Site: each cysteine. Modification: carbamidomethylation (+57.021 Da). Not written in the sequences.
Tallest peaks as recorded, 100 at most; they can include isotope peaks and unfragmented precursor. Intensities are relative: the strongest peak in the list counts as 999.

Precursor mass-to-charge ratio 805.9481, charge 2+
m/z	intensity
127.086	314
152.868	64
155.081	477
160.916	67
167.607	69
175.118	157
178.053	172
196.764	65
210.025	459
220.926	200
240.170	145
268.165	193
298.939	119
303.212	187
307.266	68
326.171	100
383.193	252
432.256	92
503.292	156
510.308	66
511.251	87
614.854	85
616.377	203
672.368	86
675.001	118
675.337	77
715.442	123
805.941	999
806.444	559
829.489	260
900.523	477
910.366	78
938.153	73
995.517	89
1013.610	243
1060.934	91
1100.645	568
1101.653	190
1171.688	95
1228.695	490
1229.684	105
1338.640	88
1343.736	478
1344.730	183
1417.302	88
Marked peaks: 175.12 is y1 +R, 303.21 is y2 +K, 432.26 is y3 +E, 503.29 is y4 +A, 616.38 is y5 +I, 715.44 is y6 +V, 829.49 is y7 +N, 900.52 is y8 +A, 1013.61 is y9 +L, 1100.65 is y10 +S, 1171.69 is y11 +A, 1228.70 is y12 +G, 614.85 is y12++, 1343.74 is y13 +D, 672.37 is y13++, 155.08 is b2 +GP, 268.17 is b3 +I, 383.19 is b4 +D, 511.25 is b6 +GA, 995.52 is b11, 127.09 is a2, 240.17 is a3, 805.94 is precursor++, 326.17 is int. PID, 806.44 is precursor++ isotope, 1101.65 is y10 isotope, 1344.73 is y13 isotope
Match: GPIDGASLANVIAEKR 0.99
Mods: none
Precursor error: +1.8 ppm
Bond coverage: 14 of 15
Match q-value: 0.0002

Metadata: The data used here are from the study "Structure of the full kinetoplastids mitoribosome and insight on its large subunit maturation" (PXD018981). The study covers Leishmania tarentolae and Trypanosoma cruzi cruzi. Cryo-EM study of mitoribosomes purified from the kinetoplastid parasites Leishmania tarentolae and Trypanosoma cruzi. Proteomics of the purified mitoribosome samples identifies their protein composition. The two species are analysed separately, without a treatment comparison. The peptides result from digestion with trypsin. Acquisition instrument: Q Exactive.